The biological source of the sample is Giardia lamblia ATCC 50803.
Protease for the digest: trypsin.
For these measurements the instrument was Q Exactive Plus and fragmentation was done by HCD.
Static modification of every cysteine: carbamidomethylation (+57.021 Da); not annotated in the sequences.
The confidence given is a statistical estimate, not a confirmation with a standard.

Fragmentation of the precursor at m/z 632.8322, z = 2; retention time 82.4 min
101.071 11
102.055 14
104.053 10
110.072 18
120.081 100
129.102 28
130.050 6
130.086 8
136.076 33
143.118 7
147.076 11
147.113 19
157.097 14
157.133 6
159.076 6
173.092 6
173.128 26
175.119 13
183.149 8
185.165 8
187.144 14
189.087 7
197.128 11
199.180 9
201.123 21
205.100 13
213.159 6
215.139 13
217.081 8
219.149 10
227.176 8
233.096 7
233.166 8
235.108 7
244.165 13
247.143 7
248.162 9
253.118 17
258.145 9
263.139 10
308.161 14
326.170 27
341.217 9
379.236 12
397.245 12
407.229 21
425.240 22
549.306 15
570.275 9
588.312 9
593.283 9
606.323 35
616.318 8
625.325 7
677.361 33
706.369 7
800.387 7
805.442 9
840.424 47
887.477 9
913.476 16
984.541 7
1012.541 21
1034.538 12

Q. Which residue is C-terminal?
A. Lysine (K)

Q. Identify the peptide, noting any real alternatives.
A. {"[Gln->pyro-Glu]-QITVYAGPGFTK": "very strong"}

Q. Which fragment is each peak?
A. 101.071: Imm-Q, 120.081: Imm-F, 129.102: y1-H2O, 130.086: y1-NH3, 136.076: Imm-Y, 147.113: y1, 173.128: internal TV-CO, 187.144: internal IT-CO, 197.128: a2, 201.123: internal TV, 215.139: internal IT, 235.108: internal YA, 248.162: y2, 263.139: internal VY, 308.161: b3-H2O, 326.170: b3, 397.245: a4, 407.229: b4-H2O, 425.240: b4, 549.306: y5, 588.312: b5, 606.323: y6, 677.361: y7, 840.424: y8

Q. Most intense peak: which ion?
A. What appears at m/z 120.081 is Imm-F, namely the immonium ion of phenylalanine.